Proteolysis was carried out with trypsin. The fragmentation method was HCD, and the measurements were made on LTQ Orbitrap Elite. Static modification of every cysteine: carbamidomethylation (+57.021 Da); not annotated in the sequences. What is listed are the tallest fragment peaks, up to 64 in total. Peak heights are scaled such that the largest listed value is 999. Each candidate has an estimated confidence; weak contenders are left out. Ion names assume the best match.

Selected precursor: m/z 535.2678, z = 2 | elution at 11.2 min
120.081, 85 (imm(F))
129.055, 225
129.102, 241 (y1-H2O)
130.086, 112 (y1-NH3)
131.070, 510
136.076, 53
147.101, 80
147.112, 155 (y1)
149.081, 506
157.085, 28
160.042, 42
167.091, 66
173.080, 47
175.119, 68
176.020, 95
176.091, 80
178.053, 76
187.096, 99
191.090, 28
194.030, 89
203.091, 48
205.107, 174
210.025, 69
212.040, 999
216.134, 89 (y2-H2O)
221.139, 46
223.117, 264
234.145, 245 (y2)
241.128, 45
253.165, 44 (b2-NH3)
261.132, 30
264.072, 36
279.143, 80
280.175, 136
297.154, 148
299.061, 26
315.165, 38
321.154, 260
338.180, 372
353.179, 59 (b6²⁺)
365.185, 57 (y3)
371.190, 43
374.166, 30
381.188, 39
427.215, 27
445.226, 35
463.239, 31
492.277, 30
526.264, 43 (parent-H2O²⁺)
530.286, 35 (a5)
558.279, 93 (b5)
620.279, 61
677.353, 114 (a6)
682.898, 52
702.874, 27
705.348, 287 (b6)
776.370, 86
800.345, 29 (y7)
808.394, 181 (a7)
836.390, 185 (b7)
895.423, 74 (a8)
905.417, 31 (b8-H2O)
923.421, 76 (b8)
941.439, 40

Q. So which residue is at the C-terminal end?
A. That is lysine (K).

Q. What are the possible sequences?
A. IRCGAFMSK
Est. probability: 0.99

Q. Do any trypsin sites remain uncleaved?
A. The enzyme failed to cut after R2, giving a count of 1.